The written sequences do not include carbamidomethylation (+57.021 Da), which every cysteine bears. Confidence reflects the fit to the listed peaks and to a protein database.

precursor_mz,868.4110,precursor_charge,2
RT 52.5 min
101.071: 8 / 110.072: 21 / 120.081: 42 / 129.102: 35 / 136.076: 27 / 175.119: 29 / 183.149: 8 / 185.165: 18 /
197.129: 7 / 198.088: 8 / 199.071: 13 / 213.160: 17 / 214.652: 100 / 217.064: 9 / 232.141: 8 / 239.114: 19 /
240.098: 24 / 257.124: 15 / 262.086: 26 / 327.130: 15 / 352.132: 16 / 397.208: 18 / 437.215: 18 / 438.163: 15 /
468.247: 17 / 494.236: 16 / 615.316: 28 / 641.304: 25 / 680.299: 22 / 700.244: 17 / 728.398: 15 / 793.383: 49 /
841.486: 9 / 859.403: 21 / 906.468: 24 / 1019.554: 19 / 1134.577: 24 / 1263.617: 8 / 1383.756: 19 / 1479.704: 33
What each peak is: y1 175.119 | y3 437.215 | y5 680.299 | y6 793.383 | y7 906.468 | y8 1019.554 | y9 1134.577 | y10 1263.617 | y12 1479.704 | b2 257.124 | b2-H2O 239.114 | b2-NH3 240.098 | b3-NH3 327.130 | b6-NH3 700.244 | a1 101.071 | precursor-H2O^2+ 859.403 | immonium F 120.081
Sequence: QQSEEDLLLQDFS(fo)R
Confidence: fairly confident
Competing matches: n/a
Monoisotopic mass: 1734.8061 Da
Precursor error: +0.8 ppm
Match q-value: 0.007
Stretches of unproven order: S3-E4, Q10-D11, F12-S13

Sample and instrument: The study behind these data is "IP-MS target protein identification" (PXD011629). The sample: material: SDS-PAGE gel band of immunoprecipitate; treatment: immunoprecipitation with monoclonal antibody; extract: antibody pull-down, in-gel digest. The peptides come from proteins digested with trypsin. Tandem mass spectra were obtained by HCD.